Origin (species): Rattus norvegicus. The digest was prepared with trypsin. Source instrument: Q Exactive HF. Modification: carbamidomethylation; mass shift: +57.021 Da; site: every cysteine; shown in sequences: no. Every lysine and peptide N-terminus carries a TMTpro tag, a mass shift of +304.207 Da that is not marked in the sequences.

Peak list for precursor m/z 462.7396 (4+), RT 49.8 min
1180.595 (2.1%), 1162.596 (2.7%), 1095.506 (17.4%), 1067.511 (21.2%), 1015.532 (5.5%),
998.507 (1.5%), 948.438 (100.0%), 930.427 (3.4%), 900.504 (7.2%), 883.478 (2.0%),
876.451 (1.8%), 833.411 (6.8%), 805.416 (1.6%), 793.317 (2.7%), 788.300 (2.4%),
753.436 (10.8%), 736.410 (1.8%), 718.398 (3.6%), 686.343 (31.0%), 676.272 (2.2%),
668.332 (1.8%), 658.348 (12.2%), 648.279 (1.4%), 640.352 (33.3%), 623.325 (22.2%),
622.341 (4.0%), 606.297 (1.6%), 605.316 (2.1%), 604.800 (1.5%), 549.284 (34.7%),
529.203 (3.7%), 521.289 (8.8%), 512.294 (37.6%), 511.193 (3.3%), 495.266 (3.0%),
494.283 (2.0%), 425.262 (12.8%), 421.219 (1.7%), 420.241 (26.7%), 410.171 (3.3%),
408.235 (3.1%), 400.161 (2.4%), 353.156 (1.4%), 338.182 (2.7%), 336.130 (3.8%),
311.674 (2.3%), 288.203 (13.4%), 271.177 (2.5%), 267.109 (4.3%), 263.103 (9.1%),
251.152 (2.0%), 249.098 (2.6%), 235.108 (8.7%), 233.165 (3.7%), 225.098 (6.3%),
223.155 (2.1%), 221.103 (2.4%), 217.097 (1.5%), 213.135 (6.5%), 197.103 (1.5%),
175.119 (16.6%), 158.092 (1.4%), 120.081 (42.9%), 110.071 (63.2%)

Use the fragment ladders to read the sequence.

The precursor has m/z 462.7396 and charge 4+, which gives a neutral mass of 1846.929 Da.

y series | from C-terminus | start H2O + H+ (19.018):
y1 175.119: +156.101 = R
y2 288.203: +113.084 = L/I
y3 425.262: +137.059 = H
y4 512.294: +87.032 = S
y5 640.352: +128.058 = Q
y6 753.436: +113.084 = L/I
y7 900.504: +147.068 = F
y8 1015.532: +115.028 = D
y9 1162.596: +147.064 = F
Subtracting the last y ion from MH+: 685.34 = an unassigned stretch

b series, read from the N-terminus, starting from a proton (1.007):
b1 420.241: +419.234 = D with the terminal +304.21
b2 549.284: +129.043 = E
b3 686.343: +137.059 = H
b4 833.411: +147.068 = F
b5 948.438: +115.027 = D
b6 1095.506: +147.068 = F

The matched peptide is DEHFDFIQSHIR, calculated mass 1846.929 Da. Telling L from I takes more than these masses.

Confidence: near certain, 99%
Peak identities: y1 (175.119), y2 (288.203), y3 (425.262), y3++ (213.135), y4 (512.294), y5 (640.352), y6 (753.436), y7 (900.504), y8 (1015.532), y9 (1162.596), b1 (420.241), b2 (549.284), b3 (686.343), b4 (833.411), b5 (948.438), b6 (1095.506), b7++ (604.800), y1-NH3 (158.092), y2-NH3 (271.177), y3-NH3 (408.235), y4-H2O (494.283), y4-NH3 (495.266), y5-H2O (622.341), y5-NH3 (623.325), y5-H2O++ (311.674), y6-NH3 (736.410), y7-NH3 (883.478), y8-NH3 (998.507), b3-H2O (668.332), b5-H2O (930.427), a2 (521.289), a3 (658.348), a4 (805.416), a6 (1067.511), int(SH-CO) (197.103), int(HI-CO) (223.155), int(SH) (225.098), int(FD-CO) (235.108), int(EH-H2O) (249.098), int(HI) (251.152), int(FD) (263.103), int(EH) (267.109), int(SHI) (338.182), int(QSH) (353.156), int(HFD) (400.161), int(FDF) (410.171), int(EHFD) (529.203), Imm-H (110.071), Imm-F (120.081)